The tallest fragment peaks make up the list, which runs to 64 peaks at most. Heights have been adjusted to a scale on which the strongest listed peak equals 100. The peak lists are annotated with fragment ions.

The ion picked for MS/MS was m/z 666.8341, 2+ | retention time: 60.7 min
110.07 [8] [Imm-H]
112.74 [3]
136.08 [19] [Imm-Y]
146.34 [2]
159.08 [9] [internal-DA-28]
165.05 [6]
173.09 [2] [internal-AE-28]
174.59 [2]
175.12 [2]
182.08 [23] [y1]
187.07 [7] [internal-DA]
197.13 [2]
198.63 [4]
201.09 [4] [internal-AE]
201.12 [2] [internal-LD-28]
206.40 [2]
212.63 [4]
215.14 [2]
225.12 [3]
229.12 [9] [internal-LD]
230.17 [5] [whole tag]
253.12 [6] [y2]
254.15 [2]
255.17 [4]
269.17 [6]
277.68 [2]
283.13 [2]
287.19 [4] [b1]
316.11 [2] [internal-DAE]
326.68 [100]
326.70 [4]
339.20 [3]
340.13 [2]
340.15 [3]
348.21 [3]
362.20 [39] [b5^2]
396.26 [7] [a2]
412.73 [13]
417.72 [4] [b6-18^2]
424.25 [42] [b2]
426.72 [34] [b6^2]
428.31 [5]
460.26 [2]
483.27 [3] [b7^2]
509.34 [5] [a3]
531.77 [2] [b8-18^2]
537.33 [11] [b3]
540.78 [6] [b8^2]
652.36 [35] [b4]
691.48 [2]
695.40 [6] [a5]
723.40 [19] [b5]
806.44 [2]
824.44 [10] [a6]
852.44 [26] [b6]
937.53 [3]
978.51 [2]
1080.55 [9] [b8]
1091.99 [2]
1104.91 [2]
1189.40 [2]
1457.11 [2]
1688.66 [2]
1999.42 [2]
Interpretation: [TMT6plex]-GHLDAELDAY 99%
Modified residues: a TMT 6/10/11-plex tag on the N-terminus; Chemical formula: C56[13C]4H90N13[15N]O20; Calculated monoisotopic mass: 1331.6560 Da; Precursor mass error: -1.8 ppm; Intensity explained: 64%; Bond coverage: 9 of 9; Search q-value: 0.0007; From protein: Chromatin target of PRMT1 protein (CHTOP, Q9Y3Y2); Location: 229-238; Measured neutral mass: 1331.654 Da; Residues whose order the peaks leave open: none

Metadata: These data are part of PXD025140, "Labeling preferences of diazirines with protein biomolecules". Source species: Homo sapiens. Recorded for this sample: strain: SK-N-SH; material: cells; extract: streptavidin enrichment of probe-labelled proteins, tryptic peptides; fraction: fraction 1. Proteins were digested with trypsin. The measurements used Orbitrap Fusion as the mass spectrometer and HCD for fragmentation.